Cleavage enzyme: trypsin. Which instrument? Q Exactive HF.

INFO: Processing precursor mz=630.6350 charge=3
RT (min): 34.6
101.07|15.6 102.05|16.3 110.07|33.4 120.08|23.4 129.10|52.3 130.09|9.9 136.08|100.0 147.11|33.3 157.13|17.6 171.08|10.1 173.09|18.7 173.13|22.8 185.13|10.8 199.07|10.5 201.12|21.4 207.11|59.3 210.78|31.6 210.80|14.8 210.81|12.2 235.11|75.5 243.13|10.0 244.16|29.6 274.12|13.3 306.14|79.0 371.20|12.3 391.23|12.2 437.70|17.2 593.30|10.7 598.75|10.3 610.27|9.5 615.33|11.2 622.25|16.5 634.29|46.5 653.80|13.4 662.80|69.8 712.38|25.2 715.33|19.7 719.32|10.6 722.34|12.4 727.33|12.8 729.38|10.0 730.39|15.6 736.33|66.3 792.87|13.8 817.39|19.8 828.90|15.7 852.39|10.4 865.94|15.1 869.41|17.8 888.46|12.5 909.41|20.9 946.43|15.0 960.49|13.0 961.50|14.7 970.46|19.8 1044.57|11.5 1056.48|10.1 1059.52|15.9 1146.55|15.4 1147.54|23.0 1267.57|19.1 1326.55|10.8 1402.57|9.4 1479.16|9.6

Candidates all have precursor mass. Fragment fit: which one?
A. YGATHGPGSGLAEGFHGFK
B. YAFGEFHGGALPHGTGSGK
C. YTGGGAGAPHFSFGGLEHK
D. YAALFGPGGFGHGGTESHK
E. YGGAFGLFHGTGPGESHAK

D, sequence YAALFGPGGFGHGGTESHK. Ion matches (b and y): 1 for A, 2 for B, 2 for C, 13 for D and 1 for E.

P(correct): 99%
Annotation: 147.11 is y1 +K; 371.20 is y3 +SH; 715.33 is y7; 852.39 is y8 +H; 909.41 is y9 +G; 1056.48 is y10 +F; 1267.57 is y13 +PGG; 634.29 is y13++; 662.80 is y14++ +G; 736.33 is y15++ +F; 792.87 is y16++ +L; 235.11 is b2 +YA; 306.14 is b3 +A; 129.10 is y1-H2O; 130.09 is y1-NH3; 653.80 is y14-H2O++; 727.33 is y15-H2O++; 207.11 is a2; 157.13 is internal AL-CO; 185.13 is internal AL; 102.05 is imm E; 110.07 is imm H; 120.08 is imm F; 136.08 is imm Y